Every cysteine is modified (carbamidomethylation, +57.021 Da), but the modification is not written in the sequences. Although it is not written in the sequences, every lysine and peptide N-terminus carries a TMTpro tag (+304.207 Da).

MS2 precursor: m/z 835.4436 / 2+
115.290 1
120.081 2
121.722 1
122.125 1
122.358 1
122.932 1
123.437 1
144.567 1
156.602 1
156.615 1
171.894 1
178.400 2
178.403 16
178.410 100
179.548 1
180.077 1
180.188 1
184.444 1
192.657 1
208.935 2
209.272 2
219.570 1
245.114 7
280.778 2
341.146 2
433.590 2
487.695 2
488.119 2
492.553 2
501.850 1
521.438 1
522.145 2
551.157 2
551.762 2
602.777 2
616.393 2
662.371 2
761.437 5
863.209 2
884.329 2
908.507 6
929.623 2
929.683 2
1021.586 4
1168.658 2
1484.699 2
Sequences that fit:
1. EDLVFIFWAPE, 85%
PTMs: only the fixed ones | Explained intensity: 14% | Cleavages seen: 6 of 10 | Precursor neutral mass: 1668.873 Da | Peptide ends: one end was not made by the enzyme | Residues the ladder does not order: E1-L3, W8-A9, P10-E11
Peak identities:
245.114,y2
662.371,b3
761.437,b4
908.507,b5
1021.586,b6
1168.658,b7
120.081,Imm-F

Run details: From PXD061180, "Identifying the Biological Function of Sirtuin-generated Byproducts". organism=Homo sapiens. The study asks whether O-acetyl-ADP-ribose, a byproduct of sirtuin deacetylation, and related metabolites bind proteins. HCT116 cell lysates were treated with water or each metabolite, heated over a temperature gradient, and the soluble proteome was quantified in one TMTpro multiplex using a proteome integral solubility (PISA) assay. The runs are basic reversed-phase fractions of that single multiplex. The digest was prepared with trypsin. For these measurements the instrument was Orbitrap Fusion Lumos and fragmentation was done by HCD.